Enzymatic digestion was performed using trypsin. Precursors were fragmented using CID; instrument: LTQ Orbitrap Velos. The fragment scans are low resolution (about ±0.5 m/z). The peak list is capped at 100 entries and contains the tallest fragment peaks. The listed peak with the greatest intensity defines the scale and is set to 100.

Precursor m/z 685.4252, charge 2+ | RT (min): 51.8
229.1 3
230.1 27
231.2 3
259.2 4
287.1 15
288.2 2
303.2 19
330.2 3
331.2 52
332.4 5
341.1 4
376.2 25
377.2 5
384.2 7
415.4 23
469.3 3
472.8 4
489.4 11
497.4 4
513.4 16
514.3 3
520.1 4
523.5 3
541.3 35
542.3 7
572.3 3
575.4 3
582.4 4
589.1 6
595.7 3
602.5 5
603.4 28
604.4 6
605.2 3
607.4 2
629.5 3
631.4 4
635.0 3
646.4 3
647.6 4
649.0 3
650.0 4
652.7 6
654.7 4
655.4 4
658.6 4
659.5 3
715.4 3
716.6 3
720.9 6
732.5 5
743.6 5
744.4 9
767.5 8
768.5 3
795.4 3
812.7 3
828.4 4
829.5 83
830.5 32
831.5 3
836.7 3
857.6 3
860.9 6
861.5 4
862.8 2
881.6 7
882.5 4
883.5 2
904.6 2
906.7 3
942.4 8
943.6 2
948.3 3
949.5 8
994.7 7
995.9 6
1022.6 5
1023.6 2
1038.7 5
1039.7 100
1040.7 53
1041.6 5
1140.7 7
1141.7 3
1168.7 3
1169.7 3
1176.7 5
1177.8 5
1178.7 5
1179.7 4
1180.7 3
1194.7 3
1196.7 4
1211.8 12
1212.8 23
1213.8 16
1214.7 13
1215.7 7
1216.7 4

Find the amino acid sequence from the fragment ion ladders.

The uncharged mass of the precursor at m/z 685.4252 (2+) is 1368.836 Da.

The y series goes from the C-terminus, and its starting value is water plus a proton (19.018):
y1 376.2: +357.2 = K(+229.16)
y2 489.4: +113.2 = L/I
y3 603.4: +114.0 = N
y4 732.5: +129.1 = E
y5 829.5: +97.0 = P
y6 942.4: +112.9 = L/I
y7 1039.7: +97.3 = P
From the end of the y ladder to the whole peptide (MH+): 330.1 = T with the terminal +229.16

b series, read from the N-terminus, starting from a proton (1.007):
b1 331.2: +330.2 = T with the terminal +229.16
b3 541.3: +210.1 = tentatively L/I + P, order unknown
b5 767.5: +226.2 = tentatively E + P, or L/I + L/I, order unknown
b6 881.6: +114.1 = N
b7 994.7: +113.1 = L/I
From the final b ion to the whole peptide (MH+ minus water): 357.1 = K(+229.16)

Sequence matched: (tmt)-TPLPENLK(tmt) (theoretical mass 1368.838 Da). Note that the steps do not separate L from I.

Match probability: 0.99
Labelled peaks:
  1039.7 y7
  829.5 y5
  1040.7 y7 M+1
  331.2 b1
  541.3 b3
  830.5 y5 M+1
  603.4 y3
  376.2 y1
  415.4 y5(2+)
  303.2 a1
  513.4 a3
  489.4 y2
  767.5 b5
  942.4 y6
  994.7 b7
  881.6 b6
  542.3 b3 M+1
  604.4 y3 M+1
  995.9 b7 M+1
  732.5 y4
  377.2 y1 M+1
  1022.6 y7-NH3
  882.5 b6 M+1
  715.4 y4-NH3
  768.5 b5 M+1
  943.6 y6 M+1
  1023.6 y7-NH3 M+1